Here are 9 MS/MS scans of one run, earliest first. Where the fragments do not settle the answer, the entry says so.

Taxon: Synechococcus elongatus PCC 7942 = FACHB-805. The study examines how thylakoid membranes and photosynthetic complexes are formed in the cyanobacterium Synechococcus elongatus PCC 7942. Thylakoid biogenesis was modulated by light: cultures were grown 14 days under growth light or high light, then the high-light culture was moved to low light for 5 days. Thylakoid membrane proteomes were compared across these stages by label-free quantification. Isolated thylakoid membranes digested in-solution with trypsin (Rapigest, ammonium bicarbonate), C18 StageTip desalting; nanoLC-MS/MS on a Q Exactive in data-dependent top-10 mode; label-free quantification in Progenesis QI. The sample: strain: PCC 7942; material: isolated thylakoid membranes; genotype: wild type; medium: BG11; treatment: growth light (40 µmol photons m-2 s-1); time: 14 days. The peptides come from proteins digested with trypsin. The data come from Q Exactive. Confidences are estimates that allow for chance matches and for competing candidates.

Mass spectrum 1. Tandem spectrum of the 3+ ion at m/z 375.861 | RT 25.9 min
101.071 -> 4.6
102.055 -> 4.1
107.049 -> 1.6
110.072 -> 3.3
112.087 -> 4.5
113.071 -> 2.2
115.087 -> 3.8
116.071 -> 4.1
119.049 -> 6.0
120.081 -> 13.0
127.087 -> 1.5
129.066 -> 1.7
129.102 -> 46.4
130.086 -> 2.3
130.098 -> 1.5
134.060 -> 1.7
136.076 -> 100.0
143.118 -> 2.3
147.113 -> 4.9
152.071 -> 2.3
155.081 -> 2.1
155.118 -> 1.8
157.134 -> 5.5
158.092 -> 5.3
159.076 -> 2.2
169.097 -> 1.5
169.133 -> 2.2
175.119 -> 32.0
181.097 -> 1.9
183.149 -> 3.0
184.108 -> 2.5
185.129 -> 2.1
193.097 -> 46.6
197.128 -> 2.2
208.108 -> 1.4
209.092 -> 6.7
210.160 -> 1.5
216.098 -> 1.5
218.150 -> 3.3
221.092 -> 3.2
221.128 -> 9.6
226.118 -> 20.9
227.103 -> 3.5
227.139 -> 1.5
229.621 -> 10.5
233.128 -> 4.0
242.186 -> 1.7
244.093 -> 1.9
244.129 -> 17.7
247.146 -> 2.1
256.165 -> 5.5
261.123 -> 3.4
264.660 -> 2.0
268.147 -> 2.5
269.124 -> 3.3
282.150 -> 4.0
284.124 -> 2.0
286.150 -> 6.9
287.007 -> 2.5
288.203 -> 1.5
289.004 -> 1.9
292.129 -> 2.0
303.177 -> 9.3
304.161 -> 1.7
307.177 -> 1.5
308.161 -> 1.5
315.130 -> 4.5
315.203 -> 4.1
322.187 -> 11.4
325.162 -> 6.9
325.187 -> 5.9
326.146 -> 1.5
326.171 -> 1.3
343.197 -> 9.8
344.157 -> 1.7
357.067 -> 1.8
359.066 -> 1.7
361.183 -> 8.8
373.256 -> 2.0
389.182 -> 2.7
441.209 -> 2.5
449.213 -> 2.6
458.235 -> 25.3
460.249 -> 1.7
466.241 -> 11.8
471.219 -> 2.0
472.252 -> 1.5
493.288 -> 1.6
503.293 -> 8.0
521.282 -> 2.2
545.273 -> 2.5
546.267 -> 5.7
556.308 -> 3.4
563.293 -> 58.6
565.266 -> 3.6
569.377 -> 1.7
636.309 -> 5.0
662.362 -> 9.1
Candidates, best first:
- GYDKVPYQR (99%)
Mods: none | Molecular formula: C51H76N14O15 | Backbone bonds with an ion: 5 of 8 | Protein match: Phycobilisome rod-core linker polypeptide (Synpcc7942_2030, Q31LK9)
Peak identities: 136.076 (Y immonium) | 193.097 (a2) | 175.119 (y1) | 244.129 (internal-DK) | 466.241 (y3) | 343.197 (internal-DKV) | 303.177 (y2) | 662.362 (y5) | 286.150 (y2-NH3) | 546.267 (y4-NH3) | 158.092 (y1-NH3) | 101.071 (Q immonium) | 112.087 (R-NH3 immonium) | 233.128 (internal-PY-CO) | 261.123 (internal-PY) | 221.092 (b2) | 389.182 (internal-PYQ) | 449.213 (y3-NH3) | 545.273 (b5-H2O) | 169.133 (internal-VP-CO) | 197.128 (internal-VP) | 292.129 (internal-YQ)

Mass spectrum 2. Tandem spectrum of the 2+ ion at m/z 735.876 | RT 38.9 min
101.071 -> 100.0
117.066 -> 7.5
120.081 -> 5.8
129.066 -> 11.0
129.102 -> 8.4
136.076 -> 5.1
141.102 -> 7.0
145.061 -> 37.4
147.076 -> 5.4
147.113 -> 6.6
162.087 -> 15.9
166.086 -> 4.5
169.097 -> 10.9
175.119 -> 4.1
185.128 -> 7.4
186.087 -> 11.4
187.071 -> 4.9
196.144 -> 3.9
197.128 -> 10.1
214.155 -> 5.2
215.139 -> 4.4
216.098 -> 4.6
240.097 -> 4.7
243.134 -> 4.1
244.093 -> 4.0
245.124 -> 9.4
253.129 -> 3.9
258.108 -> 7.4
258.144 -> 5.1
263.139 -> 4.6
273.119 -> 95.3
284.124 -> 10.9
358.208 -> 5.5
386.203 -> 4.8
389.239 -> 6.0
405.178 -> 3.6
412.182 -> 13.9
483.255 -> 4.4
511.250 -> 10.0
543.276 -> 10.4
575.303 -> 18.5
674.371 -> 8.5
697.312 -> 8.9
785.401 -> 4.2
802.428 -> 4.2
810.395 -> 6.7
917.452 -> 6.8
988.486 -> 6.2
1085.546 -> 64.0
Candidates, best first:
- SGQIPADQVGELEK (99%)
Mods: none | Molecular formula: C62H103N17O24 | Backbone bonds with an ion: 10 of 13
Peak identities: 101.071 (Q immonium) | 273.119 (b3) | 1085.546 (y10) | 145.061 (b2) | 575.303 (y5) | 412.182 (internal-PADQ) | 186.087 (internal-GQ) | 169.097 (internal-PA) | 284.124 (internal-PAD) | 543.276 (y10++) | 511.250 (internal-PADQV) | 245.124 (a3) | 674.371 (y6) | 129.102 (y1-H2O) | 117.066 (a2) | 141.102 (internal-PA-CO) | 917.452 (y8) | 147.113 (y1) | 988.486 (y9) | 389.239 (y3) | 358.208 (a4) | 258.144 (y2-H2O) | 187.071 (internal-AD) | 386.203 (b4) | 216.098 (internal-DQ-CO) | 483.255 (b5) | 215.139 (internal-EL-CO) | 785.401 (y7-NH3) | 802.428 (y7) | 243.134 (internal-EL) | 244.093 (internal-DQ)

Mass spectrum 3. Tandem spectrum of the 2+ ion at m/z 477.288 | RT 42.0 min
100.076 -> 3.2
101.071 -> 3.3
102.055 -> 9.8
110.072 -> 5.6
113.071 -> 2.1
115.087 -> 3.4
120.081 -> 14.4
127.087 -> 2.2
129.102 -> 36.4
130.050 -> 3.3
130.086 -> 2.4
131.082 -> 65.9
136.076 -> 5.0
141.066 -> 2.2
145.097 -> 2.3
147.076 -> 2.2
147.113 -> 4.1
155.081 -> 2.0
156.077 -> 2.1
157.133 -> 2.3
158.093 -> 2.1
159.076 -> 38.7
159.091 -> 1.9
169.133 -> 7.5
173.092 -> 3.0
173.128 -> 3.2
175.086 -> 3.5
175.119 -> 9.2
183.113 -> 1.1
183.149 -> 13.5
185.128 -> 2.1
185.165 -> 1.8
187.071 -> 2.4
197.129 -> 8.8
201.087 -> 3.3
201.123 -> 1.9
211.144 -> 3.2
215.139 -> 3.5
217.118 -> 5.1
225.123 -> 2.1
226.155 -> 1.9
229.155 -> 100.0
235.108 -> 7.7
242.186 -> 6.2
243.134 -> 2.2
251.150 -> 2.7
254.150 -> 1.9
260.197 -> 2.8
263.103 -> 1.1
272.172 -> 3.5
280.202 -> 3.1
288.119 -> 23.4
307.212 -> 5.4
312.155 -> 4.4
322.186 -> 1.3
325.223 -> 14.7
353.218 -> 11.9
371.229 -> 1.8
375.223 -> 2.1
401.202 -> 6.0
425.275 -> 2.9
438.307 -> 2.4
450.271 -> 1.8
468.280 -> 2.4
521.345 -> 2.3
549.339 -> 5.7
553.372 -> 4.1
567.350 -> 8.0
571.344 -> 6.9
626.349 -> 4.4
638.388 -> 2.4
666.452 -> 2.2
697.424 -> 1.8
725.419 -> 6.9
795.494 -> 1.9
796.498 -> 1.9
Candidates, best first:
- SAELKPVPL (99%)
Mods: none | Molecular formula: C44H76N10O13 | Backbone bonds with an ion: 6 of 8 | Protein match: DUF2854 domain-containing protein (Synpcc7942_1497, Q31N42)
Peak identities: 229.155 (y2) | 131.082 (a2) | 159.076 (b2) | 288.119 (b3) | 325.223 (internal-KPV) | 353.218 (internal-ELK-H2O) | 102.055 (E immonium) | 197.129 (internal-PV) | 169.133 (internal-PV-CO) | 725.419 (b7) | 242.186 (internal-LK) | 401.202 (b4) | 626.349 (b6) | 553.372 (y5) | 215.139 (internal-EL-CO) | 201.087 (internal-AE) | 211.144 (y2-H2O) | 173.092 (internal-AE-CO) | 425.275 (y4) | 438.307 (internal-LKPV) | 468.280 (parent-H2O++) | 141.066 (b2-H2O) | 666.452 (y6) | 243.134 (internal-EL) | 225.123 (internal-EL-H2O) | 796.498 (y7 iso1) | 795.494 (y7) | 226.155 (internal-KP) | 371.229 (internal-ELK) | 697.424 (a7)

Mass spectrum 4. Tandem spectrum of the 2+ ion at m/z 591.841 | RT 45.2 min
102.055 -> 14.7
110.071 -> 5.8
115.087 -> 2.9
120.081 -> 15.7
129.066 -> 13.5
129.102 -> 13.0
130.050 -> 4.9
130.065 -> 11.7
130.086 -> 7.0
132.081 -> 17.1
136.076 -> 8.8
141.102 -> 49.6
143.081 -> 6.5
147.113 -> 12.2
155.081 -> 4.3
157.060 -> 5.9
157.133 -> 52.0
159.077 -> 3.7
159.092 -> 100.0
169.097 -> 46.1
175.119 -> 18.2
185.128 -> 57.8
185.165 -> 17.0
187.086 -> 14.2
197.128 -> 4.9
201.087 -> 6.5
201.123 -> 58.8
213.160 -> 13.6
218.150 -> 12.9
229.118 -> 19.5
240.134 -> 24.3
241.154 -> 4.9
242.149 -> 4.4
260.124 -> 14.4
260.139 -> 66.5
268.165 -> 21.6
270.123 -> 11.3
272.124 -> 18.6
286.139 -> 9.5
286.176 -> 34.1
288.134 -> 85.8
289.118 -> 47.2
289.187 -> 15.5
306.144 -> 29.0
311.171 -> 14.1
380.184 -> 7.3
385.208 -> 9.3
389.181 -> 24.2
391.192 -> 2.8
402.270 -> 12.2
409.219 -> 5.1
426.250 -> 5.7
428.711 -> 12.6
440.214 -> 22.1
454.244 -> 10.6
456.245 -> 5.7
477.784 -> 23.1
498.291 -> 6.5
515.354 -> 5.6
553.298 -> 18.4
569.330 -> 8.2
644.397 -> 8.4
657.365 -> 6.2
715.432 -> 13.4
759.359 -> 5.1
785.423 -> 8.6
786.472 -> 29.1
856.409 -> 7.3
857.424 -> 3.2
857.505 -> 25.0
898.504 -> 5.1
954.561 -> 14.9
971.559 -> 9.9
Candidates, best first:
- VEPAAAEILAAK (99%)
Mods: none | Molecular formula: C53H91N13O17 | Backbone bonds with an ion: 10 of 11
Peak identities: 201.123 (a2) | 786.472 (y8) | 857.505 (y9) | 477.784 (y10++) | 229.118 (b2) | 289.187 (y3) | 954.561 (y10) | 102.055 (E immonium) | 715.432 (y7) | 129.102 (y1-H2O) | 218.150 (y2) | 402.270 (y4) | 147.113 (y1) | 644.397 (y6) | 130.086 (y1-NH3) | 515.354 (y5)

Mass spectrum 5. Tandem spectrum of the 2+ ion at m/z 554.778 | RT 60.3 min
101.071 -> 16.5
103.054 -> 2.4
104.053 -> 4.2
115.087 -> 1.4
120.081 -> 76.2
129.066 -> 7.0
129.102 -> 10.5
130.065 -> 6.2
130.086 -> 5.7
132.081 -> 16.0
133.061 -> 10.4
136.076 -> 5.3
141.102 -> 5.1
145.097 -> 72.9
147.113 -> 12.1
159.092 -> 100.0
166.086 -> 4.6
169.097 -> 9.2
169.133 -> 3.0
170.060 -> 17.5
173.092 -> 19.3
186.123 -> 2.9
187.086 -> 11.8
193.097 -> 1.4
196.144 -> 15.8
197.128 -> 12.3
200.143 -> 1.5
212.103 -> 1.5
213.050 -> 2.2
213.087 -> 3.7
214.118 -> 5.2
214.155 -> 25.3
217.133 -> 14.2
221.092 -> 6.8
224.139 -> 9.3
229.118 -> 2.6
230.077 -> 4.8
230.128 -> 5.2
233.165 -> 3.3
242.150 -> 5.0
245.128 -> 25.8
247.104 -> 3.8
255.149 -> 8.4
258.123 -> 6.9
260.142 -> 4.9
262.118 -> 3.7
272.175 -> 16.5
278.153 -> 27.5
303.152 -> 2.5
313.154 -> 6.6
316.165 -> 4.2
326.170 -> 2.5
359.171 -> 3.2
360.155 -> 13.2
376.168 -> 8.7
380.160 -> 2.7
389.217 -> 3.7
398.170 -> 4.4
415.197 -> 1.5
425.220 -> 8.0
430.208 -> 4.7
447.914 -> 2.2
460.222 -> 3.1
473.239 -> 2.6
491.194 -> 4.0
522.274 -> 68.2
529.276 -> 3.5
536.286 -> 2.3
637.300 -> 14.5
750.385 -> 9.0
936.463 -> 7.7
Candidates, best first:
- TAWIDPFMK (99%)
Mods: none | Molecular formula: C53H77N11O13S | Backbone bonds with an ion: 7 of 8
Peak identities: 159.092 (W immonium) | 120.081 (F immonium) | 145.097 (a2) | 522.274 (y4) | 278.153 (y2) | 245.128 (internal-PF) | 173.092 (b2) | 637.300 (y5) | 217.133 (internal-PF-CO) | 360.155 (internal-DPF) | 147.113 (y1) | 129.102 (y1-H2O) | 750.385 (y6) | 376.168 (internal-PFM) | 425.220 (y3) | 936.463 (y7) | 258.123 (internal-AW) | 130.086 (y1-NH3) | 230.128 (internal-AW-CO) | 260.142 (y2-H2O) | 104.053 (M immonium) | 491.194 (internal-DPFM) | 213.087 (internal-DP) | 359.171 (b3) | 460.222 (y7-NH3++) | 473.239 (internal-IDPF) | 229.118 (internal-ID) | 326.170 (internal-IDP) | 415.197 (internal-WID)

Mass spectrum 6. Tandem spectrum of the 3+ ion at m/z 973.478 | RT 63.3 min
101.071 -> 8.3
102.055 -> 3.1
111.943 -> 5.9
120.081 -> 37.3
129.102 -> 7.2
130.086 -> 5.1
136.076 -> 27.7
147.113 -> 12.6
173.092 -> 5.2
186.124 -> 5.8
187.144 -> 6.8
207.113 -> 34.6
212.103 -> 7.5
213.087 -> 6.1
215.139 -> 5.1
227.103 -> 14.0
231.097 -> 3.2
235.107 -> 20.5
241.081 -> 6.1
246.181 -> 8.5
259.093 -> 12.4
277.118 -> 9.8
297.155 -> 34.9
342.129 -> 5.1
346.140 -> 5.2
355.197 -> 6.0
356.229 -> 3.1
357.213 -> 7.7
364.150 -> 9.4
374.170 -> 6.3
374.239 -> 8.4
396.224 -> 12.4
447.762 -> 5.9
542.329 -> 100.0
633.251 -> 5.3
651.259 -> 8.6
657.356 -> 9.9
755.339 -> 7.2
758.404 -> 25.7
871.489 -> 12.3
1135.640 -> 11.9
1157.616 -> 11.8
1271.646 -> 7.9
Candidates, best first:
- SFEETGITASFYGGSLNGQTITDPAQVK (90%)
Mods: none | Molecular formula: C128H196N32O46 | Backbone bonds with an ion: 11 of 27 | Protein match: Photosystem II CP47 reaction center protein (psbB, P31094)
Peak identities: 542.329 (y5) | 120.081 (F immonium) | 297.155 (internal-PAQ) | 207.113 (a2) | 136.076 (Y immonium) | 758.404 (y7) | 235.107 (b2) | 147.113 (y1) | 259.093 (internal-EE) | 396.224 (internal-PAQV) | 871.489 (y8) | 1157.616 (y11) | 657.356 (y6) | 277.118 (internal-FE) | 364.150 (b3) | 651.259 (b6) | 246.181 (y2) | 374.239 (y3) | 101.071 (Q immonium) | 357.213 (y3-NH3) | 129.102 (y1-H2O) | 187.144 (internal-IT-CO) | 241.081 (internal-EE-H2O) | 213.087 (internal-DP) | 633.251 (b6-H2O) | 173.092 (internal-TA) | 346.140 (b3-H2O) | 130.086 (y1-NH3) | 215.139 (internal-IT) | 231.097 (internal-ET) | 102.055 (E immonium) | 356.229 (y3-H2O)

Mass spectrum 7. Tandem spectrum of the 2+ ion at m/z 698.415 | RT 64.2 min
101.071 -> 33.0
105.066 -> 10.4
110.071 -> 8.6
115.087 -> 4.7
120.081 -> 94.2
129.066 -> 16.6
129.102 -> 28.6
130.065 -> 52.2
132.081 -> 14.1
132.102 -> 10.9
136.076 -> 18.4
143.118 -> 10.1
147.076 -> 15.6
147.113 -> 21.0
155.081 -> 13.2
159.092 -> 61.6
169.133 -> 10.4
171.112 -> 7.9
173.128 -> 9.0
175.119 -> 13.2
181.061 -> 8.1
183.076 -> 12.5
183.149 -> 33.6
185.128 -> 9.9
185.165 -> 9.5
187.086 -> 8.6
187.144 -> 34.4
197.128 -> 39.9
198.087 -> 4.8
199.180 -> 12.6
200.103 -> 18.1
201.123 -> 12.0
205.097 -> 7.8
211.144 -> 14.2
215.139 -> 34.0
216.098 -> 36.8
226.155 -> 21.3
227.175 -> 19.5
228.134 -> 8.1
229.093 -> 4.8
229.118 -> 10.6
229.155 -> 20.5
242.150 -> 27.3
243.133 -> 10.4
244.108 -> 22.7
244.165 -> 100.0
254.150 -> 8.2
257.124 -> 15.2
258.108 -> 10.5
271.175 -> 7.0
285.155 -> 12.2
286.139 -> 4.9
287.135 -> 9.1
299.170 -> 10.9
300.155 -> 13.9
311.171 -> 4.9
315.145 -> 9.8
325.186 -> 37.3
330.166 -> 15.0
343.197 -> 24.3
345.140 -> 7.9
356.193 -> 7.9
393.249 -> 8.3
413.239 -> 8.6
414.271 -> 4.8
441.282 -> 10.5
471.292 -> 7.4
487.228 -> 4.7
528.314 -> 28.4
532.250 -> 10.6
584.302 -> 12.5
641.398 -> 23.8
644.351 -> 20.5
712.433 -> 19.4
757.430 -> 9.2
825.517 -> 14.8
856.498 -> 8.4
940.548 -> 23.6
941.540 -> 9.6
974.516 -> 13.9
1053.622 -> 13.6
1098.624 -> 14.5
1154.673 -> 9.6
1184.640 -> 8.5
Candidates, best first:
- GALTLDLALGGGLPK (99%)
Mods: none | Molecular formula: C63H110N16O19 | Backbone bonds with an ion: 12 of 14 | Protein match: Protein RecA (recA, Q31RD9)
Peak identities: 244.165 (y2) | 325.186 (b4-H2O) | 101.071 (a2) | 129.102 (y1-H2O) | 528.314 (y6) | 242.150 (b3) | 343.197 (b4) | 641.398 (y7) | 940.548 (y10) | 226.155 (y2-H2O) | 147.113 (y1) | 712.433 (y8) | 129.066 (b2) | 330.166 (internal-TLD) | 825.517 (y9) | 300.155 (internal-DLA) | 1053.622 (y11) | 285.155 (internal-LGGG) | 299.170 (internal-ALGG) | 1154.673 (y12) | 413.239 (internal-LDLA) | 228.134 (internal-LGG) | 471.292 (y5) | 414.271 (y4)

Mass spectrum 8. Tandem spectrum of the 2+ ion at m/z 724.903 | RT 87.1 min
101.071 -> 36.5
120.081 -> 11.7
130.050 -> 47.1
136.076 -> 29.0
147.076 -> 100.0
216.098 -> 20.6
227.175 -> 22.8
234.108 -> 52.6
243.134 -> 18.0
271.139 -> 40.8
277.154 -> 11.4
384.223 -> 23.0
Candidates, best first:
- AAQLLLEYLLSSQ (80%)
- something unlisted (20%)
Peak identities: 147.076 (y1) | 234.108 (y2) | 130.050 (y1-NH3) | 271.139 (b3) | 101.071 (Q immonium) | 136.076 (Y immonium) | 384.223 (b4) | 227.175 (internal-LL) | 216.098 (y2-H2O) | 243.134 (internal-LE) | 277.154 (internal-YL)

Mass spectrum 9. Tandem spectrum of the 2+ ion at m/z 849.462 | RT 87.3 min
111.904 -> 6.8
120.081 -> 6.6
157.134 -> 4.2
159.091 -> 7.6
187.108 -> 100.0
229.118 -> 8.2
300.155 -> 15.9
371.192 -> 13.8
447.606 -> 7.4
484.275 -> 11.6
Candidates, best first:
- LDAIAITLSGWEQIPA (80%)
- something unlisted (20%)
Peak identities: 187.108 (y2) | 300.155 (b3) | 371.192 (internal-EQI) | 484.275 (b5) | 229.118 (b2) | 159.091 (W immonium)